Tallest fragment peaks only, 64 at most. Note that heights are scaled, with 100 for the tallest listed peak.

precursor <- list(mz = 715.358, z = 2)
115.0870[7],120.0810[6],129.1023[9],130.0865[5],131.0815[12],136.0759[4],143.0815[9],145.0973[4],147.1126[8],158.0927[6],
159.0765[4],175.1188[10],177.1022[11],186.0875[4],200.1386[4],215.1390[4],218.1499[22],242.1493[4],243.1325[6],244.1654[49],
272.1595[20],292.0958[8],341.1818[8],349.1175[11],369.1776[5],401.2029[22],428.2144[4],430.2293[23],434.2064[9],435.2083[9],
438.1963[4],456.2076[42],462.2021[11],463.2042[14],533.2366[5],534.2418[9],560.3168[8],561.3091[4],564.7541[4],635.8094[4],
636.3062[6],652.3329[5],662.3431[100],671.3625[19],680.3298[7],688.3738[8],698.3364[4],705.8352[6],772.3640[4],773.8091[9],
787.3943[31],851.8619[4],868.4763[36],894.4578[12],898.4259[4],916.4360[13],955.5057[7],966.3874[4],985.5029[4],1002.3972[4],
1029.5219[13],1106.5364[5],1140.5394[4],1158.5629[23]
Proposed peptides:
- [Carbamidomethyl]-TLEIEPENQTAK - 85%
Elemental formula: C60H100N16O24
Intensity explained: 35%
Residues the ladder does not order: P6-T10
Fragment matches: y1 147.11 | y2 218.15 | y7 787.39 | y8 916.44 | y9 1029.52 | y10 1158.56 | b1 159.08 | b2 272.16 | b3 401.20 | y1-H2O 129.10 | y1-NH3 130.09 | y2-H2O 200.14 | y4-NH3 430.23 | y8-H2O 898.43 | a1 131.08 | a2 244.17

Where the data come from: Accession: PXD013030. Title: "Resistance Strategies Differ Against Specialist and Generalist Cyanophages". Conditions of this sample: organism: Synechococcus; treatment: cyanophage infection. The digesting enzyme was trypsin. Spectra were recorded on Q Exactive using HCD fragmentation.